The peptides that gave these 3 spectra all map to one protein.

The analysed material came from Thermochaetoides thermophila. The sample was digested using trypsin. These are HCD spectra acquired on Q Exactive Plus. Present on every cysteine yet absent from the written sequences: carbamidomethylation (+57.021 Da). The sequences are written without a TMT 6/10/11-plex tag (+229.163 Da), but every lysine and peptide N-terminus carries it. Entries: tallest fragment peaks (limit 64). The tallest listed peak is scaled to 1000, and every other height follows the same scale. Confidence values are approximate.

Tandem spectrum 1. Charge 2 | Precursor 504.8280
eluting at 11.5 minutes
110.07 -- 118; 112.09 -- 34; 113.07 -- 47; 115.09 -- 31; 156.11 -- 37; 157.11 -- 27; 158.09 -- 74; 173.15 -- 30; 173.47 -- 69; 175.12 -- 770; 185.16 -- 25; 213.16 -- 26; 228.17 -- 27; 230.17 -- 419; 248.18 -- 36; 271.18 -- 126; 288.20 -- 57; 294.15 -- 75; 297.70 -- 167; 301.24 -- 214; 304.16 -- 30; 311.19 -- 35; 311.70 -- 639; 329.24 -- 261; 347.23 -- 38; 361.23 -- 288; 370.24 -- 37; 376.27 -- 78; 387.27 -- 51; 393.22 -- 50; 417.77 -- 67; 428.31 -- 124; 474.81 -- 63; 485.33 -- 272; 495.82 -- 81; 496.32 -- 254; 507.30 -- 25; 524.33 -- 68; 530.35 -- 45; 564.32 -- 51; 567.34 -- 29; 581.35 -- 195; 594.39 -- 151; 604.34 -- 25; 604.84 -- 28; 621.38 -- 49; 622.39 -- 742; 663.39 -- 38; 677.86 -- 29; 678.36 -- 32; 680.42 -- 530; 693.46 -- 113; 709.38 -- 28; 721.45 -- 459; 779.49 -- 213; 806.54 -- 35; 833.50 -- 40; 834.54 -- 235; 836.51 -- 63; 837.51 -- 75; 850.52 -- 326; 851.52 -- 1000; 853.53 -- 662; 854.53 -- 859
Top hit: VVGHVLR
Chance of being right: 0.99
Other candidates: none found
Explained peaks:
110.07 -- 118 imm(H); 112.09 -- 34 imm(R-NH3); 113.07 -- 47 unassigned; 115.09 -- 31 unassigned; 156.11 -- 37 unassigned; 157.11 -- 27 y1-H2O; 158.09 -- 74 y1-NH3; 173.15 -- 30 unassigned; 173.47 -- 69 unassigned; 175.12 -- 770 y1; 185.16 -- 25 internal VL-CO; 213.16 -- 26 internal VL; 228.17 -- 27 unassigned; 230.17 -- 419 intact tag; 248.18 -- 36 unassigned; 271.18 -- 126 y2-NH3; 288.20 -- 57 y2; 294.15 -- 75 internal VGH; 297.70 -- 167 unassigned; 301.24 -- 214 a1; 304.16 -- 30 unassigned; 311.19 -- 35 unassigned; 311.70 -- 639 b4++; 329.24 -- 261 b1; 347.23 -- 38 unassigned; 361.23 -- 288 b5++; 370.24 -- 37 y3-NH3; 376.27 -- 78 unassigned; 387.27 -- 51 y3; 393.22 -- 50 internal VGHV; 417.77 -- 67 b6++; 428.31 -- 124 b2; 474.81 -- 63 unassigned; 485.33 -- 272 b3; 495.82 -- 81 p-H2O++; 496.32 -- 254 p-NH3++; 507.30 -- 25 y4-NH3; 524.33 -- 68 y4; 530.35 -- 45 unassigned; 564.32 -- 51 y5-NH3; 567.34 -- 29 unassigned; 581.35 -- 195 y5; 594.39 -- 151 a4; 604.34 -- 25 unassigned; 604.84 -- 28 unassigned; 621.38 -- 49 unassigned; 622.39 -- 742 b4; 663.39 -- 38 y6-NH3; 677.86 -- 29 unassigned; 678.36 -- 32 unassigned; 680.42 -- 530 y6; 693.46 -- 113 a5; 709.38 -- 28 unassigned; 721.45 -- 459 b5; 779.49 -- 213 unassigned; 806.54 -- 35 a6; 833.50 -- 40 unassigned; 834.54 -- 235 b6; 836.51 -- 63 unassigned; 837.51 -- 75 unassigned; 850.52 -- 326 unassigned; 851.52 -- 1000 unassigned; 853.53 -- 662 unassigned; 854.53 -- 859 unassigned

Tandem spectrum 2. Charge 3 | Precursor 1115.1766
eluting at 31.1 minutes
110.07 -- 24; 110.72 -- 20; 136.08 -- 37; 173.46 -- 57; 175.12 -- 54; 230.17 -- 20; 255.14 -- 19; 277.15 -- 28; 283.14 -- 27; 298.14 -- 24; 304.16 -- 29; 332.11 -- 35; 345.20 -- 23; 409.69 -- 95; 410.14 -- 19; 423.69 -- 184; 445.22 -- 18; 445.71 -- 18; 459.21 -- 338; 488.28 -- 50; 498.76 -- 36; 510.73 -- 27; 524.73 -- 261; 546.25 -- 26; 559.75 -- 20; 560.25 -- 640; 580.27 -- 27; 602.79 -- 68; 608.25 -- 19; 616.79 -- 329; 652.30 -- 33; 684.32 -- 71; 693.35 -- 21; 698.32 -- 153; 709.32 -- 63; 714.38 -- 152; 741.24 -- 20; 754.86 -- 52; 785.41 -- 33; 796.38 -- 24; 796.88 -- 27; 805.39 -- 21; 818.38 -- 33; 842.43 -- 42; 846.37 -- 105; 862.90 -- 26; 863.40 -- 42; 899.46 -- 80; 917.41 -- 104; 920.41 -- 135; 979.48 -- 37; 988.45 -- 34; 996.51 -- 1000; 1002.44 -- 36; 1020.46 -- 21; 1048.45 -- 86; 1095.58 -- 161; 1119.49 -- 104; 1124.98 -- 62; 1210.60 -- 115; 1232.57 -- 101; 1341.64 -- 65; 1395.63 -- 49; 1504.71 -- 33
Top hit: DFCGHAMALYLTDDYMDVPGGAPEAIER
Chance of being right: 0.99
Other candidates: none found
Explained peaks:
110.07 -- 24 imm(H); 110.72 -- 20 unassigned; 136.08 -- 37 imm(Y); 173.46 -- 57 unassigned; 175.12 -- 54 y1; 230.17 -- 20 intact tag; 255.14 -- 19 unassigned; 277.15 -- 28 internal LY; 283.14 -- 27 internal PGGA; 298.14 -- 24 internal APE; 304.16 -- 29 y2; 332.11 -- 35 internal TDD; 345.20 -- 23 b1; 409.69 -- 95 unassigned; 410.14 -- 19 internal DYM; 423.69 -- 184 b5++; 445.22 -- 18 unassigned; 445.71 -- 18 unassigned; 459.21 -- 338 b6++; 488.28 -- 50 y4; 498.76 -- 36 y10++; 510.73 -- 27 unassigned; 524.73 -- 261 b7++; 546.25 -- 26 unassigned; 559.75 -- 20 unassigned; 560.25 -- 640 b8++; 580.27 -- 27 unassigned; 602.79 -- 68 unassigned; 608.25 -- 19 unassigned; 616.79 -- 329 b9++; 652.30 -- 33 b3; 684.32 -- 71 unassigned; 693.35 -- 21 unassigned; 698.32 -- 153 b10++; 709.32 -- 63 b4; 714.38 -- 152 y6; 741.24 -- 20 unassigned; 754.86 -- 52 b11++; 785.41 -- 33 y7; 796.38 -- 24 b12-H2O++; 796.88 -- 27 b12-H2O++ iso1; 805.39 -- 21 b12++; 818.38 -- 33 a5; 842.43 -- 42 y8; 846.37 -- 105 b5; 862.90 -- 26 b13++; 863.40 -- 42 b13++ iso1; 899.46 -- 80 y9; 917.41 -- 104 b6; 920.41 -- 135 b14++; 979.48 -- 37 y10-NH3; 988.45 -- 34 unassigned; 996.51 -- 1000 y10; 1002.44 -- 36 unassigned; 1020.46 -- 21 a7; 1048.45 -- 86 b7; 1095.58 -- 161 y11; 1119.49 -- 104 b8; 1124.98 -- 62 b17++; 1210.60 -- 115 y12; 1232.57 -- 101 b9; 1341.64 -- 65 y13; 1395.63 -- 49 b10; 1504.71 -- 33 y14

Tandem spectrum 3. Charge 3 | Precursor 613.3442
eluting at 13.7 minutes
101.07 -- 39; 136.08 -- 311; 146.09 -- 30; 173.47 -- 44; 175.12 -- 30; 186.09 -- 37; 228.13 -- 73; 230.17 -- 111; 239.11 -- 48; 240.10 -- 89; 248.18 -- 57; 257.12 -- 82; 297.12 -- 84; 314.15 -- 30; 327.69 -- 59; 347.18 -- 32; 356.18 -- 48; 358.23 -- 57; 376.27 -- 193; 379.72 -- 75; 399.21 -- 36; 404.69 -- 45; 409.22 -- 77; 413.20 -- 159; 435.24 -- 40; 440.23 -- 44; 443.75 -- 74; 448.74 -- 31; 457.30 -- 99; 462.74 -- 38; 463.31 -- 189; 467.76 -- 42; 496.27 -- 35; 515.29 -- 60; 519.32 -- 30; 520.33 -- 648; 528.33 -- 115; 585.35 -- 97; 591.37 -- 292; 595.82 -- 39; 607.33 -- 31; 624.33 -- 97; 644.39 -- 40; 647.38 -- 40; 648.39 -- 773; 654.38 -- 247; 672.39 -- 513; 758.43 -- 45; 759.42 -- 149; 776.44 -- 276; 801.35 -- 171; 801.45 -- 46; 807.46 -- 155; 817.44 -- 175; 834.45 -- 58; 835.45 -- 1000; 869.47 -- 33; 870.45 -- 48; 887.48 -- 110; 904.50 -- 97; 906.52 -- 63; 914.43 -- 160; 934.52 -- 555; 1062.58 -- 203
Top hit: QVAGSYVQQGAGSK
Chance of being right: 0.99
Other candidates: none found
Explained peaks:
101.07 -- 39 imm(Q); 136.08 -- 311 imm(Y); 146.09 -- 30 unassigned; 173.47 -- 44 unassigned; 175.12 -- 30 unassigned; 186.09 -- 37 internal QG; 228.13 -- 73 internal VQ; 230.17 -- 111 intact tag; 239.11 -- 48 unassigned; 240.10 -- 89 unassigned; 248.18 -- 57 unassigned; 257.12 -- 82 internal QQ; 297.12 -- 84 unassigned; 314.15 -- 30 internal QQG; 327.69 -- 59 unassigned; 347.18 -- 32 unassigned; 356.18 -- 48 unassigned; 358.23 -- 57 b1; 376.27 -- 193 y1; 379.72 -- 75 y6-H2O++; 399.21 -- 36 unassigned; 404.69 -- 45 unassigned; 409.22 -- 77 unassigned; 413.20 -- 159 unassigned; 435.24 -- 40 unassigned; 440.23 -- 44 unassigned; 443.75 -- 74 y7-H2O++; 448.74 -- 31 unassigned; 457.30 -- 99 b2; 462.74 -- 38 unassigned; 463.31 -- 189 y2; 467.76 -- 42 unassigned; 496.27 -- 35 unassigned; 515.29 -- 60 unassigned; 519.32 -- 30 unassigned; 520.33 -- 648 y3; 528.33 -- 115 b3; 585.35 -- 97 b4; 591.37 -- 292 y4; 595.82 -- 39 unassigned; 607.33 -- 31 unassigned; 624.33 -- 97 unassigned; 644.39 -- 40 a5; 647.38 -- 40 unassigned; 648.39 -- 773 y5; 654.38 -- 247 b5-H2O; 672.39 -- 513 b5; 758.43 -- 45 y6-H2O; 759.42 -- 149 y6-NH3; 776.44 -- 276 y6; 801.35 -- 171 unassigned; 801.45 -- 46 unassigned; 807.46 -- 155 a6; 817.44 -- 175 b6-H2O; 834.45 -- 58 unassigned; 835.45 -- 1000 b6; 869.47 -- 33 unassigned; 870.45 -- 48 unassigned; 887.48 -- 110 y7-NH3; 904.50 -- 97 y7; 906.52 -- 63 a7; 914.43 -- 160 unassigned; 934.52 -- 555 b7; 1062.58 -- 203 b8

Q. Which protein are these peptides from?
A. Rab GDP dissociation inhibitor (CTHT_0029670, G0S8F2, Chaetomium thermophilum).

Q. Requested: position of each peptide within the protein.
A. QVAGSYVQQGAGSK (110-123), DFCGHAMALYLTDDYMDVPGGAPEAIER (193-220), VVGHVLR (313-319).

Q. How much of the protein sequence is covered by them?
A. Coverage 11% (49/465 residues).